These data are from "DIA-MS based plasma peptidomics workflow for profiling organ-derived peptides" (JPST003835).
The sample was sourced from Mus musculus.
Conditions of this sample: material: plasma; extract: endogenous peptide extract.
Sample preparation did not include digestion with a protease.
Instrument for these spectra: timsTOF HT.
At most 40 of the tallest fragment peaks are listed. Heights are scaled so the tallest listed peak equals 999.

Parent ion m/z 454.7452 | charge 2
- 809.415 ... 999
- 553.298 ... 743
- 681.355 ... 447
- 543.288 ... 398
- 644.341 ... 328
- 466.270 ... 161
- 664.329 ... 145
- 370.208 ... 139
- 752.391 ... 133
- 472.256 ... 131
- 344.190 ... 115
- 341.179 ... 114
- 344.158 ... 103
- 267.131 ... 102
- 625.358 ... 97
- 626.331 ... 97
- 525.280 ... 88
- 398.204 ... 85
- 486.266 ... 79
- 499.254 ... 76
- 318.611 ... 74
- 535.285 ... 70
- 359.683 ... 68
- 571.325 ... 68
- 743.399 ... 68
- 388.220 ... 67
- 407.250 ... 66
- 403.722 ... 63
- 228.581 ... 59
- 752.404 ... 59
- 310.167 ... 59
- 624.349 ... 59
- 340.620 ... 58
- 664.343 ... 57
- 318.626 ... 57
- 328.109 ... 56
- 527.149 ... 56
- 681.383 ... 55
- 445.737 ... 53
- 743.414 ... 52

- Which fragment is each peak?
  - 267.131: y2+
- 341.179: y6++
- 344.158: internal GAQS
- 344.190: internal QSK
- 388.220: internal SKAT
- 445.737: prec-H2O++
- 466.270: y4+
- 535.285: y5-H2O+
- 553.298: y5+
- 571.325: b6+
- 624.349: b7-H2O+
- 664.329: y6-NH3+
- 681.355: y6+
- 743.399: b8+
- 752.391: y7+
- 809.415: y8+

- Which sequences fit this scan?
  1. VGAQSKATF (0.99)

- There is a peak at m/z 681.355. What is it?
  Peak m/z 681.355 -> y6+: the last 6 residues (QSKATF), charge 1+.

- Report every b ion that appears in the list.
  b6 and b8.

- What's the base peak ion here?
  The peak at m/z 809.415 is the ion y8+, which here means the last 8 residues (GAQSKATF), charge 1+.